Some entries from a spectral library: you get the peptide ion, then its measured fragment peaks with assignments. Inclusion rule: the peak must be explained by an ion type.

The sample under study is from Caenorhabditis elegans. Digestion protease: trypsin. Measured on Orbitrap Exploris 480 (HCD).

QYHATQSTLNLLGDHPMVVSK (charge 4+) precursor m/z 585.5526
129.10	38	y1-H2O+
130.09	20	y1-NH3+
136.08	100	imm(Y)
147.11	33	y1+
234.14	25	y2+
333.21	15	y3+
356.16	12	b6-H2O++
485.24	29	y9++
541.78	45	y10++
598.32	16	y11++
601.27	14	b5+
655.34	22	y12++
655.85	33	y12++ iso1
660.37	33	y6+
797.43	12	y7+
969.48	29	y9+
1065.54	13	y10-NH3+
1082.57	15	y10+
Confidence: near certain, 99%

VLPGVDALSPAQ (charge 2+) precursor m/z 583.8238
130.05	41	y1-NH3+
141.10	9	internal PA-CO
147.08	100	y1+
155.08	7	internal PG
157.10	3	internal GV
169.10	14	internal PA
185.09	5	internal SP
185.13	3	internal AL
185.16	28	a2+
201.09	6	y2-NH3+
213.16	12	b2+
218.11	26	y2+
254.15	13	internal PGV
256.13	8	internal SPA
297.15	3	y3-H2O+
298.14	4	y3-NH3+
300.15	3	internal DAL
315.16	69	y3+
369.17	26	internal PGVD
402.20	28	y4+
440.21	17	internal PGVDA
553.30	18	internal PGVDAL
652.36	8	b7+
765.45	4	b8+
834.47	6	b9-H2O+
852.47	3	b9+
954.49	8	y10+
Confidence: near certain, 99%

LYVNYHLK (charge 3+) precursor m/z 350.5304
129.10	8	y1-H2O+
130.09	5	y1-NH3+
136.07	100	imm(Y)
147.11	7	y1+
214.12	3	internal VN
223.16	2	internal HL-CO
235.14	31	internal YV-CO
249.16	15	a2+
251.15	4	internal HL
260.20	4	y2+
263.14	4	internal YV
277.15	2	b2+
301.13	5	internal YH
337.68	2	y5++
378.70	2	y6-NH3++
387.22	3	y6++
397.25	9	y3+
415.17	10	internal NYH
468.75	2	y7++
514.24	4	internal VNYH
528.25	6	internal NYHL
560.32	8	y4+
657.34	6	y5-NH3+
674.36	33	y5+
773.43	8	y6+
Confidence: near certain, 99%

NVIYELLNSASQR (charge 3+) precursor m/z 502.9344
136.07	37	imm(Y)
175.12	21	y1+
186.12	100	a2+
214.12	43	b2+
327.20	26	b3+
390.20	49	y3+
406.19	44	internal IYE
461.24	37	y4+
548.28	47	y5+
619.30	25	b5+
662.32	94	y6+
1017.52	26	y9+
Confidence: near certain, 99%

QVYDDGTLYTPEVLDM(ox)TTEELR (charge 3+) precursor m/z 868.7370
136.07	100	imm(Y)
175.12	20	y1+
199.11	24	internal TP
200.14	20	a2+
227.10	62	internal PE
228.13	14	b2+
288.20	22	y2+
326.17	33	internal PEV
417.24	20	y3+
647.34	19	y5+
724.85	42	y12++
892.40	25	b8+
895.41	40	y7+
946.45	28	y8-CH4SO+
1010.44	37	y8+
1055.46	20	b9+
1059.53	21	y9-CH4SO+
1123.52	45	y9+
1156.51	19	b10+
1384.70	31	y12-CH4SO+
1448.68	38	y12+
Confidence: near certain, 99%

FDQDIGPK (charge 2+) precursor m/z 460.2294
120.08	100	imm(F)
129.10	4	y1-H2O+
130.09	2	y1-NH3+
147.11	3	y1+
155.08	1	internal GP
226.15	1	y2-H2O+
235.11	15	a2+
244.09	3	internal DQ
244.16	7	y2+
263.10	7	b2+
283.18	1	y3-H2O+
301.19	15	y3+
320.18	2	y6-H2O++
359.12	3	internal DQD
414.27	13	y4+
506.18	2	b4+
529.30	7	y5+
639.34	3	y6-H2O+
640.32	12	y6-NH3+
657.35	20	y6+
754.37	2	y7-H2O+
772.38	39	y7+
Confidence: near certain, 99%